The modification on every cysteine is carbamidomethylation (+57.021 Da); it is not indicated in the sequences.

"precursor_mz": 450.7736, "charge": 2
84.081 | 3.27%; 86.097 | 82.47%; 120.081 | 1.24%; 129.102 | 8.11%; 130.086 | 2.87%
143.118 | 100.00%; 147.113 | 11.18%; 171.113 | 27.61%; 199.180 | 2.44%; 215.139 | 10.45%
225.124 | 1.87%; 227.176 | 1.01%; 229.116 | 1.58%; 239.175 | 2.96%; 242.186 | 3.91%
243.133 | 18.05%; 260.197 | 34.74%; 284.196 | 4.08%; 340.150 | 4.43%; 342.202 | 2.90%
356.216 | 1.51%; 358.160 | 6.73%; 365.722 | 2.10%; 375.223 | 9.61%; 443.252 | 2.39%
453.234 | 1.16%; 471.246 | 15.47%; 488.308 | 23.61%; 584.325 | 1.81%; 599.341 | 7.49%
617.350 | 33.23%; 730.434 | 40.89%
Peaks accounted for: 147.113 (y1), 260.197 (y2), 375.223 (y3), 488.308 (y4), 617.350 (y5), 730.434 (y6), 365.722 (y6++), 171.113 (b2), 284.196 (b3), 129.102 (y1-H2O), 130.086 (y1-NH3), 242.186 (y2-H2O), 599.341 (y5-H2O), 143.118 (a2), 199.180 (internal-LL-CO), 215.139 (internal-LE-CO), 225.124 (internal-LE-H2O), 227.176 (internal-LL), 229.116 (internal-LD), 243.133 (internal-LE), 340.150 (internal-ELD-H2O), 342.202 (internal-LDL), 356.216 (internal-LLE), 358.160 (internal-ELD), 471.246 (internal-LELD), 84.081 (immonium K-NH3), 86.097 (immonium L/I)
Likeliest peptide: GLLELDLK, probability 99%
Modifications: none; Elemental formula: C41H73N9O13; Theoretical neutral mass: 899.5328 Da; Precursor mass error: -0.2 ppm; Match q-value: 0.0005; Protein's organism: Sordaria macrospora; Precursor neutral mass: 899.533 Da; Stretches of unproven order: G1-L2

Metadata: Material from Sordaria macrospora was analysed. Conditions of this sample: strain: R19027 (wild type); genotype: wild type; genome: PRJNA391581; material: mycelium; time: 7 days; medium: BMM liquid medium; method: trypsin digestion, pH 8. Proteolytic enzyme: trypsin.